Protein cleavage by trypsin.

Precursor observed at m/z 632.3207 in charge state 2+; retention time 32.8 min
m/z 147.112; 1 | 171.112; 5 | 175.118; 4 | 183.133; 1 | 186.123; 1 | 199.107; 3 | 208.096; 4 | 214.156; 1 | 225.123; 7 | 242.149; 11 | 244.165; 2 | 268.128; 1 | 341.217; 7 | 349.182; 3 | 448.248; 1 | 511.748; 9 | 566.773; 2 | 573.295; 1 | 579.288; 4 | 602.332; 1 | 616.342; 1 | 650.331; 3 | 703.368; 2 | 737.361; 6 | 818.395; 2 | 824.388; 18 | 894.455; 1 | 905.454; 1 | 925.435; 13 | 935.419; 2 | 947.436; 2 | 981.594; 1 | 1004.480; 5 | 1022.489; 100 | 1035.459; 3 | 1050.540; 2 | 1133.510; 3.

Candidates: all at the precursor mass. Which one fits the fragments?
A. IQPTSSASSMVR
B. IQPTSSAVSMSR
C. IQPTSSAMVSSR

Best fit: C
Ion matches (b and y): 9 for A, 9 for B and 11 for C.

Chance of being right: 0.99
Assigned peaks:
171.112  PT-28 internal
175.118  y1
199.107  PT internal
214.156  a2
225.123  b2-17
242.149  b2
349.182  y3
448.248  y4
511.748  y10^2+
566.773  y11-18^2+
579.288  y5
650.331  y6
737.361  y7
824.388  y8
925.435  y9
1004.480  y10-18
1022.489  y10
1133.510  y11-17